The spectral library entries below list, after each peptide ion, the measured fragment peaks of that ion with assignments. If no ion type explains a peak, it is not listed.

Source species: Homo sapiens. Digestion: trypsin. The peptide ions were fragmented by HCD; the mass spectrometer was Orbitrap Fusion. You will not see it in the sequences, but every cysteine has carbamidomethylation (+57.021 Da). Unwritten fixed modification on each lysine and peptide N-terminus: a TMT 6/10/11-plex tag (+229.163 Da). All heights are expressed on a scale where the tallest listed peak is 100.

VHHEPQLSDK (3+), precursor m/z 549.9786
- 916.530   70 (y6)
- 819.477   17 (y5)
- 802.453   14 (y5-NH3)
- 732.399   100 (b4)
- 704.403   18 (a4)
- 691.419   78 (y4)
- 603.356   39 (b3)
- 578.334   87 (y3)
- 575.362   10 (a3)
- 543.974   16 (precursor-H2O³⁺)
- 491.302   25 (y2)
- 479.259   28 (b6²⁺)
- 466.297   78 (b2)
- 458.769   48 (y6²⁺)
- 450.256   13 (y6-NH3²⁺)
- 438.302   9 (a2)
- 415.229   16 (b5²⁺)
- 401.235   7 (y5-H2O²⁺)
- 376.275   44 (y1)
- 366.703   52 (b4²⁺)
- 339.202   10 (int PQL)
- 329.238   21 (b1)
- 302.181   36 (b3²⁺)
- 301.243   9 (a1)
- 267.109   8 (int HE)
- 230.170   28 (intact tag)
- 226.118   50 (int PQ)
- 198.124   11 (int PQ-CO)
- 110.071   43 (imm. H)
Assignment confidence: 0.99

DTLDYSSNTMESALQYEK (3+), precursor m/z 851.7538
- 1226.576   26 (b9)
- 1125.528   31 (b8)
- 1067.595   23 (y7)
- 1011.485   29 (b7)
- 924.450   38 (b6)
- 909.524   43 (y5)
- 837.419   46 (b5)
- 796.441   62 (y4)
- 779.418   22 (y4-NH3)
- 674.356   58 (b4)
- 668.382   100 (y3)
- 505.317   56 (y2)
- 376.275   75 (y1)
- 230.170   38 (intact tag)
- 136.076   30 (imm. Y)
Assignment confidence: 0.99

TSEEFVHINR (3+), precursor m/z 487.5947
- 922.473   26 (b6)
- 914.484   3 (y7)
- 894.478   6 (a6)
- 823.404   66 (b5)
- 795.409   17 (a5)
- 785.443   11 (y6)
- 676.335   100 (b4)
- 648.341   16 (a4)
- 638.374   29 (y5)
- 547.292   36 (b3)
- 539.305   90 (y4)
- 530.268   4 (b7²⁺)
- 522.278   8 (y4-NH3)
- 519.298   6 (a3)
- 481.922   3 (precursor-NH3³⁺)
- 481.591   3 (precursor-H2O³⁺)
- 418.250   10 (b2)
- 402.246   44 (y3)
- 393.225   3 (y6²⁺)
- 385.219   3 (y3-NH3)
- 331.218   4 (b1)
- 319.690   8 (y5²⁺)
- 289.162   15 (y2)
- 272.135   6 (y2-NH3)
- 270.156   49 (y4²⁺)
- 251.150   7 (int HI)
- 237.135   3 (int VH)
- 230.170   7 (intact tag)
- 223.155   7 (int HI-CO)
- 175.119   13 (y1)
- 120.081   48 (imm. F)
- 110.071   38 (imm. H)
- 102.055   10 (imm. E)
Assignment confidence: 0.99

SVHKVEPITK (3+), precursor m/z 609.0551
- 915.571   15 (y6)
- 816.507   18 (y5)
- 798.498   26 (y5-H2O)
- 705.448   18 (y8²⁺)
- 687.460   88 (y4)
- 674.921   14 (b8²⁺)
- 637.419   10 (y7²⁺ iso1)
- 636.919   9 (y7²⁺)
- 603.053   13 (precursor-H2O³⁺)
- 569.853   100 (b6²⁺)
- 553.330   9 (b3)
- 505.332   21 (b5²⁺)
- 477.323   17 (y2)
- 455.797   26 (b4²⁺)
- 416.270   11 (b2)
- 376.275   16 (y1)
- 317.202   9 (b1)
- 230.170   57 (intact tag)
- 110.071   7 (imm. H)
Assignment confidence: 0.99

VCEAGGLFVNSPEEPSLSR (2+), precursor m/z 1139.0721
- 1948.902   33 (y18)
- 1788.877   11 (y17)
- 1718.825   22 (b14)
- 1659.832   30 (y16)
- 1588.795   29 (y15)
- 1531.782   14 (y14)
- 1474.753   11 (y13)
- 1363.685   29 (b11)
- 1361.669   28 (y12)
- 1276.654   31 (b10)
- 1214.602   20 (y11)
- 1162.614   37 (b9)
- 1130.564   46 (precursor-NH3²⁺)
- 1130.067   30 (precursor-H2O²⁺)
- 1115.533   38 (y10)
- 1098.502   8 (y10-NH3)
- 1063.546   44 (b8)
- 1001.490   23 (y9)
- 916.477   50 (b7)
- 914.458   37 (y8)
- 888.481   12 (a7)
- 803.393   35 (b6)
- 746.369   18 (b5)
- 689.350   33 (b4)
- 688.363   30 (y6)
- 661.352   9 (a4)
- 618.312   41 (b3)
- 590.317   20 (a3)
- 559.320   100 (y5)
- 542.293   19 (y5-NH3)
- 489.269   20 (b2)
- 329.238   42 (b1)
- 301.244   35 (a1)
- 262.150   7 (y2)
- 230.170   59 (intact tag)
- 175.119   16 (y1)
Assignment confidence: 0.99